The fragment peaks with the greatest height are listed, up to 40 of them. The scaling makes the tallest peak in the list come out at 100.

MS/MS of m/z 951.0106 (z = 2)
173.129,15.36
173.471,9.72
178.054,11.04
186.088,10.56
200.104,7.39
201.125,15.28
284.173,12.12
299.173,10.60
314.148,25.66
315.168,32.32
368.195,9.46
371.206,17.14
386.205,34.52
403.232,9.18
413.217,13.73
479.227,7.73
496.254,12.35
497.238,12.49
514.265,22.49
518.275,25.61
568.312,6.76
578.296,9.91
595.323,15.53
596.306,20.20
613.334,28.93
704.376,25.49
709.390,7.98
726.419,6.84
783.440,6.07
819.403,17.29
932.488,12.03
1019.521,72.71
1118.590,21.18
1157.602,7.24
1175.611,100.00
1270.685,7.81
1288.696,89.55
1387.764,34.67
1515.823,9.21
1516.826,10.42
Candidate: SLNAQVLGVSIDSVFSHK
Estimated probability: 0.99
Share of listed intensity explained: 93%
Bond coverage: 14 of 17
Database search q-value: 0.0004
Source protein: Alkyl hydroperoxide reductase C (KsCSTR_48660, A0A6G7GY51)
Species: Kuenenia stuttgartiensis
Precursor neutral mass: 1900.007 Da
Order taken from the database: S1-L2, S13-V14, H17-K18
Ion assignments:
- 173.129: a2
- 186.088: int(NA)
- 200.104: int(AQ)
- 201.125: b2
- 284.173: y2
- 299.173: int(LNA)
- 314.148: int(NAQ)
- 315.168: b3
- 368.195: b4-H2O
- 371.206: y3
- 386.205: b4
- 413.217: int(NAQV)
- 496.254: b5-H2O
- 497.238: b5-NH3
- 514.265: b5
- 518.275: y4
- 595.323: b6-H2O
- 596.306: b6-NH3
- 613.334: b6
- 704.376: y6
- 709.390: b7-NH3
- 726.419: b7
- 783.440: b8
- 819.403: y7
- 932.488: y8
- 1019.521: y9
- 1118.590: y10
- 1157.602: y11-H2O
- 1175.611: y11
- 1270.685: y12-H2O
- 1288.696: y12
- 1387.764: y13
- 1515.823: y14
- 1516.826: y14 M+1

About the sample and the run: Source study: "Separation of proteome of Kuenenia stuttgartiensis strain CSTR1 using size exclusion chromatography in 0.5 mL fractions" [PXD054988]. Sample origin: Candidatus Kuenenia stuttgartensis. Sample details: run type: fraction series; strain: CSTR1; material: cell extract; extract: size exclusion fraction F18 (0.5 mL); fraction: F18. Protease used: trypsin. Fragmentation: HCD; instrument: Orbitrap Fusion.